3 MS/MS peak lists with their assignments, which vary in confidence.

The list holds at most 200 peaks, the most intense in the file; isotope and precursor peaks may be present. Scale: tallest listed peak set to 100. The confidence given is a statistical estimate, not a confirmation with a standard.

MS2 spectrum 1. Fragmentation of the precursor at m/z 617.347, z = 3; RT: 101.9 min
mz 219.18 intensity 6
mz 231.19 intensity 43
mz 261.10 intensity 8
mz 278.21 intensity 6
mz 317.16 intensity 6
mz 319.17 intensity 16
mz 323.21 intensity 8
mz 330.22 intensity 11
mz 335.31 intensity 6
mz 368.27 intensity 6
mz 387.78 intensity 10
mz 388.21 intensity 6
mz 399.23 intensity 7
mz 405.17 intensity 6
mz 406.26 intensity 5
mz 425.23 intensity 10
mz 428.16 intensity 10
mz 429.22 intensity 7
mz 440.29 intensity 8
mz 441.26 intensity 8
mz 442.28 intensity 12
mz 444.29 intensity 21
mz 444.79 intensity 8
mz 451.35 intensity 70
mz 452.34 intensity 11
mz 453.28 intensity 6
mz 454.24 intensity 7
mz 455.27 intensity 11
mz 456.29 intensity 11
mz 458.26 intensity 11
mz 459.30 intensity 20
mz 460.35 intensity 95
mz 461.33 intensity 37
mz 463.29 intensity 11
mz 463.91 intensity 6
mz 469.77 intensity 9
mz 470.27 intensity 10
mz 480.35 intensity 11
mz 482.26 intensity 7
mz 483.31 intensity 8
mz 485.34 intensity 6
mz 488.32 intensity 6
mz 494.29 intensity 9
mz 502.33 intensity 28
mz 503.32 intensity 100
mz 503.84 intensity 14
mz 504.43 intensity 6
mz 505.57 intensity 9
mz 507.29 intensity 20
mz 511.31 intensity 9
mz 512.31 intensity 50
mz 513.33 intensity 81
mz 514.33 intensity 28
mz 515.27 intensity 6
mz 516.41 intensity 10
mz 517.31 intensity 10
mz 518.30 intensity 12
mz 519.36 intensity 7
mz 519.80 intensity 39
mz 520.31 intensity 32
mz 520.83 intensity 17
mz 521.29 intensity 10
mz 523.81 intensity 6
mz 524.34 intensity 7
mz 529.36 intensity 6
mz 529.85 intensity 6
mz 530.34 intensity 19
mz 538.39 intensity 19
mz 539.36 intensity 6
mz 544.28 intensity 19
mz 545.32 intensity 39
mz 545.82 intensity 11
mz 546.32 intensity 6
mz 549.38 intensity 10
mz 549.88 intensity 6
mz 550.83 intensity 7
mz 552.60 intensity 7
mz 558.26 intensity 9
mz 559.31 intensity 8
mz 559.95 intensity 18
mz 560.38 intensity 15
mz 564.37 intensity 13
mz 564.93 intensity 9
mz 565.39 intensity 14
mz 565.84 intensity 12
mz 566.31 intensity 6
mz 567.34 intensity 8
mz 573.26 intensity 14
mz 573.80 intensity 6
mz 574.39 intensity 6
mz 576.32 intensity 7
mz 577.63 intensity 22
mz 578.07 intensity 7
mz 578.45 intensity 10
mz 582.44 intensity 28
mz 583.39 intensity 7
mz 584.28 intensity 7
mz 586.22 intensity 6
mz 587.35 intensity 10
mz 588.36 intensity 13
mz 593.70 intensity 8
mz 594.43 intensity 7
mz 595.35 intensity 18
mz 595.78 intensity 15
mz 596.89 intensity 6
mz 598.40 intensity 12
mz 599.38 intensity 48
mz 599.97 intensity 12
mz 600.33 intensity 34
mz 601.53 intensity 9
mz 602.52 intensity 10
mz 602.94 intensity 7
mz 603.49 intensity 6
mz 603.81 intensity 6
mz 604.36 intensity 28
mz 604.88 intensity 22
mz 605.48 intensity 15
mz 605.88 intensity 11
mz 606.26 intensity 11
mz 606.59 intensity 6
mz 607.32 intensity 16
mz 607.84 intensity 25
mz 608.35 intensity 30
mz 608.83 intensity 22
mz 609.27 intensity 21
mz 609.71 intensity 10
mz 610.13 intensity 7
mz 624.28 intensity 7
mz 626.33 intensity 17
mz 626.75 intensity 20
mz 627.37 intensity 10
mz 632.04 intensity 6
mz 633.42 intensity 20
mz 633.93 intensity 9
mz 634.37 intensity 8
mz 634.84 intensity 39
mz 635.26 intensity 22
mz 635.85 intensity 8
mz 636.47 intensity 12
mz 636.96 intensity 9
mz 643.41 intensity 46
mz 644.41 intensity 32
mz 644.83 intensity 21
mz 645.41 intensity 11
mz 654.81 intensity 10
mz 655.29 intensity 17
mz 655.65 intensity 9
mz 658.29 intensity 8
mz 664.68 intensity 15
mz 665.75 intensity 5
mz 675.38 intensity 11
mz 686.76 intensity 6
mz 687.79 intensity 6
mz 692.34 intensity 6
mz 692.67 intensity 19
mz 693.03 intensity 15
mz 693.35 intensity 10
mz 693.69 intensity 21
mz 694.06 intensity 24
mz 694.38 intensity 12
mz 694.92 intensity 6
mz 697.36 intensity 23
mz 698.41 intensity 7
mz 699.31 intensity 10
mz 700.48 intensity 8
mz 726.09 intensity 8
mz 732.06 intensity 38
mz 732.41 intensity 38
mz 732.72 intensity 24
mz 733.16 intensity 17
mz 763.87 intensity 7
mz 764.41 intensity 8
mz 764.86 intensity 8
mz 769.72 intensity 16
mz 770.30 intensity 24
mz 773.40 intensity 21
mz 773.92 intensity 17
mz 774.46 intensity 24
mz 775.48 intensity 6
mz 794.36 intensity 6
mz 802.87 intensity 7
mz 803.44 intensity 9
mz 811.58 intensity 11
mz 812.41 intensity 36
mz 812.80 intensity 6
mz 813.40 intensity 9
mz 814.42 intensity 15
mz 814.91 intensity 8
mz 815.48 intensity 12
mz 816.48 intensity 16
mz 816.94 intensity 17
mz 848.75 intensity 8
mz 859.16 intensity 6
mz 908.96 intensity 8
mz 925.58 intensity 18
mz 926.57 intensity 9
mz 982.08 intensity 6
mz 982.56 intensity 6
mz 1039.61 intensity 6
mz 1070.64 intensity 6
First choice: (itraq8)-PGALPANLDDMK(itraq8) [99%]
Source protein: Myocardin-related transcription factor A (Mrtfa, Q8K4J6) | Position in protein: 378-389
Peak annotations:
451.35,y1 +K(itraq8)
582.44,y2 +M
697.36,y3 +D
812.41,y4 +D
1039.61,y6 +NL
604.36,y8(2+) +PA
459.30,b2 +(itraq8)-PG
530.34,b3 +A
643.41,b4 +L
811.58,b6 +PA
519.80,b8(2+) +NL
577.63,b9(2+) +D
634.84,b10(2+) +D
512.31,b3-H2O
502.33,a3
463.29,b7(2+) or y5(2+)
925.58,y5 or b7
452.34,y1 isotope
583.39,y2 isotope
698.41,y3 isotope

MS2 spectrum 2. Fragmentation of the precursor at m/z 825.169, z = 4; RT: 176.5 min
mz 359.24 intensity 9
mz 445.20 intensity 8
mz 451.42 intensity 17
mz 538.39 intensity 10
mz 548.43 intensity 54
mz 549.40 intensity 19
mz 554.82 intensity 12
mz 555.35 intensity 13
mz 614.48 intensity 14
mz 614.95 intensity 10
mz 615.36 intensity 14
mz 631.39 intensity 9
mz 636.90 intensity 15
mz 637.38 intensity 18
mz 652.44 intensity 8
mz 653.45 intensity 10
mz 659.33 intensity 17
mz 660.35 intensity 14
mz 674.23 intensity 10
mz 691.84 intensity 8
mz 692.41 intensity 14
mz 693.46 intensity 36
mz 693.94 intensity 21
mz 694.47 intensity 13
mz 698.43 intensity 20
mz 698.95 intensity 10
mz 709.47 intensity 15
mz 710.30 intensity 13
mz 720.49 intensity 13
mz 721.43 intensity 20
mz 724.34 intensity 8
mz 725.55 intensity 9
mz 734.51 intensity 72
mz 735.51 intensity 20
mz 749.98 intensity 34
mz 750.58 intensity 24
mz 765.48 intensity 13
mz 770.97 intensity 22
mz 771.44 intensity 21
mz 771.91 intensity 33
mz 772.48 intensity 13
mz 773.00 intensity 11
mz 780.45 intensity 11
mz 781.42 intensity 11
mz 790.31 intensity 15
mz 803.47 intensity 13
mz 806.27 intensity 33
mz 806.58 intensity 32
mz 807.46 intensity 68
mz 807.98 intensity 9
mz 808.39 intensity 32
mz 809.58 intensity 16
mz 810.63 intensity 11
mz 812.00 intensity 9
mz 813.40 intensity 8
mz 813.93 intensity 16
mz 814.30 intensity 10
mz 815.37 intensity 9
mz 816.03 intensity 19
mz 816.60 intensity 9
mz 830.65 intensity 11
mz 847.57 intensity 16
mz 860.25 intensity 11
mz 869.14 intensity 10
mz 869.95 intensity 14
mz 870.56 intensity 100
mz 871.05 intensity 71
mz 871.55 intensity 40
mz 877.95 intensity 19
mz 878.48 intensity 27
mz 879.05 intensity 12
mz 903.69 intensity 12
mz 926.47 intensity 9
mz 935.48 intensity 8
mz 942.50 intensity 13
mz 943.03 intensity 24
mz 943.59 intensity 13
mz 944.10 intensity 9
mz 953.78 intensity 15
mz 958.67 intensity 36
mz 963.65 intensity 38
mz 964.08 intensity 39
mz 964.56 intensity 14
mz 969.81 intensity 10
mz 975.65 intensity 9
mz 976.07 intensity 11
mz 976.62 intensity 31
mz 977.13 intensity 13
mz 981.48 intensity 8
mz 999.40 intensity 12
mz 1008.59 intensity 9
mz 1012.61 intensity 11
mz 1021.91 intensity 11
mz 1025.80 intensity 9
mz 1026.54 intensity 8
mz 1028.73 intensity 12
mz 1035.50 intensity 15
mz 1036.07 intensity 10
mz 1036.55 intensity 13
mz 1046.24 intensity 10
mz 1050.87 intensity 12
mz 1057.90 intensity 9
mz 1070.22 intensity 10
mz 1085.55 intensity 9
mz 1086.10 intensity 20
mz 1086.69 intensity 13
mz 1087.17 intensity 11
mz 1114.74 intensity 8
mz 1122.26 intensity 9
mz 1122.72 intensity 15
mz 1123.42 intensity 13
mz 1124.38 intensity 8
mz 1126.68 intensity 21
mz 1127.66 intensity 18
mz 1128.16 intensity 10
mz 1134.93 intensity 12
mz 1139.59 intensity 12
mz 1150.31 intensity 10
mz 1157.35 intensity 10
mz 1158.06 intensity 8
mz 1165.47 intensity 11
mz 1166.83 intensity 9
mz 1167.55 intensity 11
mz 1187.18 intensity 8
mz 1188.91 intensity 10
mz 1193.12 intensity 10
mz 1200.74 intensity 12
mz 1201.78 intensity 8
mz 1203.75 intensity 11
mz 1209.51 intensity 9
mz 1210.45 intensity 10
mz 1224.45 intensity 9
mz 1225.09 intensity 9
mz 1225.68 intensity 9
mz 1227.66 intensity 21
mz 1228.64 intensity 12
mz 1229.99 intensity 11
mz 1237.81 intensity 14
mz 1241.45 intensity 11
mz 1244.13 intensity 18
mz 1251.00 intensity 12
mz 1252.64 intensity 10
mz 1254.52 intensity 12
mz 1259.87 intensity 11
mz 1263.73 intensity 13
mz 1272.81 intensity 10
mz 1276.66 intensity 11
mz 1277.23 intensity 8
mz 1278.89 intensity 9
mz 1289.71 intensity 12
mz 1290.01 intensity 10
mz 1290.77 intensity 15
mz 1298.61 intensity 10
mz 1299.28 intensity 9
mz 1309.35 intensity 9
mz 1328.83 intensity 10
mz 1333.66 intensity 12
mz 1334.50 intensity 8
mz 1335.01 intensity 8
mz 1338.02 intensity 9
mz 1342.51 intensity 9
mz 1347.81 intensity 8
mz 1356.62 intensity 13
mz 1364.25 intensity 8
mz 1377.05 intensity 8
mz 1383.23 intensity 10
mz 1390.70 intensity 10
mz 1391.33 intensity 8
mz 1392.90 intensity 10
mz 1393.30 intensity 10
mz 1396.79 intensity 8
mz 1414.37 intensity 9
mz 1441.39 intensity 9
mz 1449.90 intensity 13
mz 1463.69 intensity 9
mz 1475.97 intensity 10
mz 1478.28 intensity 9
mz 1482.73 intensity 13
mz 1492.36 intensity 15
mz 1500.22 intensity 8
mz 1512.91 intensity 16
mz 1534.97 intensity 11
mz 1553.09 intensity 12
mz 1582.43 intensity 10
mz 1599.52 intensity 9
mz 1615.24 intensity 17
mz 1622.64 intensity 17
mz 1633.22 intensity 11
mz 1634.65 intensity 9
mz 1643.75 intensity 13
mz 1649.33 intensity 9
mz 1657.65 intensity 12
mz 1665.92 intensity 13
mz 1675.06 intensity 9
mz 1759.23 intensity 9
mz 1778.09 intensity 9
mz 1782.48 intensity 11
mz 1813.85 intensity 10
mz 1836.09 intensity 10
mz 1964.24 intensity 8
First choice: (itraq8)-YFPDVTVTWEVDGTTQTTGIEN(deam)SK(itraq8) [30%]; else (itraq8)-YFPDVTVTWEVDGTTQ(deam)TTGIENSK(itraq8) [15%]; else (itraq8)-YFPDVTVTWEVDGTTQTTGIENSK(itraq8) via the M+1 peak [10%]; else none of these [45%]
Peak annotations, assuming the first:
451.42,y1 +K(itraq8)
538.39,y2 +S
653.45,y3 +N(deam)
771.44,y12(2+)
943.03,y15(2+) +EVD
1036.07,y16(2+) +W
1086.69,y17(2+) +T
926.47,b5
1126.68,b7 +TV
1227.66,b8 +T
1813.85,b13
1008.59,b15(2+) +TT
878.48,y14(2+) or y5-NH3
1127.66,b7 isotope
1228.64,b8 isotope

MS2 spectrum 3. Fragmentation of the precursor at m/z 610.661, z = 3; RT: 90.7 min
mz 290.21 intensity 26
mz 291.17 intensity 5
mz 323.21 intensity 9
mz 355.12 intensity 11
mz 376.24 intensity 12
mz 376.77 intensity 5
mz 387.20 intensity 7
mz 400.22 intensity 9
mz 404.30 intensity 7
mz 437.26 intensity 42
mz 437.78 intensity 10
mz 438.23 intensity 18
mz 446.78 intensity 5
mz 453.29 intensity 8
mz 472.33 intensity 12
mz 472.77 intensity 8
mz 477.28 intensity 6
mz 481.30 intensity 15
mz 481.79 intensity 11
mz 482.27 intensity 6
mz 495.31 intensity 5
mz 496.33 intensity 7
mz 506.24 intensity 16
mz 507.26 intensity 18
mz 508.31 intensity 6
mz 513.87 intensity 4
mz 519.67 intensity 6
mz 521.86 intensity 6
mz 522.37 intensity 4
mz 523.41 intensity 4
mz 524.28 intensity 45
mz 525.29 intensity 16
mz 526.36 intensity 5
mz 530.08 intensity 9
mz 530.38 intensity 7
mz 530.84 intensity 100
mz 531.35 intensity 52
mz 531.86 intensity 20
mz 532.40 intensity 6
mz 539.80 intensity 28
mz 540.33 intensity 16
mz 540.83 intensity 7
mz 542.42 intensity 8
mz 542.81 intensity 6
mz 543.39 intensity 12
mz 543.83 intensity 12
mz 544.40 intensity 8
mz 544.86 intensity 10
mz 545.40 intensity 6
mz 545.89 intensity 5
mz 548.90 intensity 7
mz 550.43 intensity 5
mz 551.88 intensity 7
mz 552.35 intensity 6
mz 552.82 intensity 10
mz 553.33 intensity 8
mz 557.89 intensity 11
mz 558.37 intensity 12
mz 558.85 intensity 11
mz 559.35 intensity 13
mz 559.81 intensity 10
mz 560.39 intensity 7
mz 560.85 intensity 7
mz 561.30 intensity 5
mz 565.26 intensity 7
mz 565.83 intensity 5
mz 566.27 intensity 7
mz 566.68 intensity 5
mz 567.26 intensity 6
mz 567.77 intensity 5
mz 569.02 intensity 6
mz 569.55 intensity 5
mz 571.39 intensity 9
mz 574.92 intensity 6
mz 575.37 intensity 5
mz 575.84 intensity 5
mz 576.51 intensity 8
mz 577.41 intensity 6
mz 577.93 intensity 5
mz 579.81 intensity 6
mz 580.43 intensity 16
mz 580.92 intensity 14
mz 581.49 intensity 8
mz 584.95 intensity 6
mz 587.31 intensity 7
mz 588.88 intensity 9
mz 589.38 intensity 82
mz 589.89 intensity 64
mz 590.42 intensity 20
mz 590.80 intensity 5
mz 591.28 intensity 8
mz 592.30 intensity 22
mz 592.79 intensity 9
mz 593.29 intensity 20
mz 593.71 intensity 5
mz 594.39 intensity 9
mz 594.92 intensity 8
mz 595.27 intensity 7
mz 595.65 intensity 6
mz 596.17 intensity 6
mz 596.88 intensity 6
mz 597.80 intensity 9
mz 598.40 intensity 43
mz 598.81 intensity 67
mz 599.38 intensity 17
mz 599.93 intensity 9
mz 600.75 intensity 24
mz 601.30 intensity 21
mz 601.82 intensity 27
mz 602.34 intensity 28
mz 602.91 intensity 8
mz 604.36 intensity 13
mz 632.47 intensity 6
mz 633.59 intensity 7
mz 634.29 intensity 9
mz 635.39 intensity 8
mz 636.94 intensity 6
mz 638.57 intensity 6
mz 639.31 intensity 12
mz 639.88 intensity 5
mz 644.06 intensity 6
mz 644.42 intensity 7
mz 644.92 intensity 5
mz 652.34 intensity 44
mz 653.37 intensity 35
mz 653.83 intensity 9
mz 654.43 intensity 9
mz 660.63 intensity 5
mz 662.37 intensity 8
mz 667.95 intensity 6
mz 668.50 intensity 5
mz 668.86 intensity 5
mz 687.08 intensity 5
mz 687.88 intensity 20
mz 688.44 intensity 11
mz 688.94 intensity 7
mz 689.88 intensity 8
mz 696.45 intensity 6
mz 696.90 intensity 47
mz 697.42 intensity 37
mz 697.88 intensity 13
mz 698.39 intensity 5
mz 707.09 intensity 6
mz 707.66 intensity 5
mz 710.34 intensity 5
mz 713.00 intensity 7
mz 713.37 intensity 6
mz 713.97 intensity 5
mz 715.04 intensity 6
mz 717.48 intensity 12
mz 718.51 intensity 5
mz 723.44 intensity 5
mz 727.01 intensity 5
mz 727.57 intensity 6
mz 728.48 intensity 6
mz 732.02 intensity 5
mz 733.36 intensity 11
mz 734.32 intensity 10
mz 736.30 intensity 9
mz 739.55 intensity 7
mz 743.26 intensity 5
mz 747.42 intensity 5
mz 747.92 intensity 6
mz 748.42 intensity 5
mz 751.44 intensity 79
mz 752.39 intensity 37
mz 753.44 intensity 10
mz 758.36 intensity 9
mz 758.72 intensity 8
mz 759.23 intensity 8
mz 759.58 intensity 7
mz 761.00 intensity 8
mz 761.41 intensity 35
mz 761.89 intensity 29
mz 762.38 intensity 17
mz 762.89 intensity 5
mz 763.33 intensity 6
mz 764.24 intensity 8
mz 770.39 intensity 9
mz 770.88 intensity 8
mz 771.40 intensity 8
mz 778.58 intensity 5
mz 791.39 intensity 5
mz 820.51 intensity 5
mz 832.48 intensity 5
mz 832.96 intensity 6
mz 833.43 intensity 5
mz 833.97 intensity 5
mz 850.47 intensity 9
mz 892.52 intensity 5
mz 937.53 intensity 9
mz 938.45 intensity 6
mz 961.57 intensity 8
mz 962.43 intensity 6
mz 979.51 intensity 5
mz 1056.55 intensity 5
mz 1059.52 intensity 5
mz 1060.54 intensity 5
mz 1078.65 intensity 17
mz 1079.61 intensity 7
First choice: (itraq8)-VTQGTTSVVQSFN(deam)R via the M+1 peak [65%]; else none of these [35%]
Peak annotations:
290.21,y2 +N(deam)R
437.26,y3 +F
524.28,y4 +S
652.34,y5 +Q
751.44,y6 +V
850.47,y7 +V
937.53,y8 +S
598.81,y11(2+) +GTT
404.30,b1 +(itraq8)-V
892.52,b6
1078.65,b8 +SV
539.80,b8(2+)
589.38,b9(2+) +V
696.90,b11(2+) +QS
506.24,y4-H2O
507.26,y4-NH3
634.29,y5-H2O
733.36,y6-H2O
530.84,b8-H2O(2+)
761.41,b12-H2O(2+)
376.24,y6(2+) or a1
508.31,y4-NH3 isotope
525.29,y4 isotope
752.39,y6 isotope
938.45,y8 isotope
1079.61,b8 isotope

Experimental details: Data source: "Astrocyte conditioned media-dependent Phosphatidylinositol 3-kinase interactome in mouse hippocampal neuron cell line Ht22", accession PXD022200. Species of origin: Mus musculus. The study asks which proteins bind neuronal PI3K in response to astrocyte-secreted signals. Light formalin crosslinking, p85 PI3K immunoprecipitation, urea denaturation, TCEP/4-vinylpyridine, trypsin digest, iTRAQ 8plex, pooled; C18 pH 2 cleanup plus high-pH RP fractions; 260-min nano-LC C18, Orbitrap Fusion SPS-MS3 reporter quantification. The sample: strain: Ht22; material: cells; extract: PI3K p85 immunoprecipitate; mixed channels: astrocyte conditioned media x3, cell-free media x3, blocking-peptide negative control. Digestion of the proteins employed trypsin. The fragmentation method was CID, and the measurements were made on Orbitrap Fusion. Fragments were measured at unit resolution, so match them within 0.5 m/z.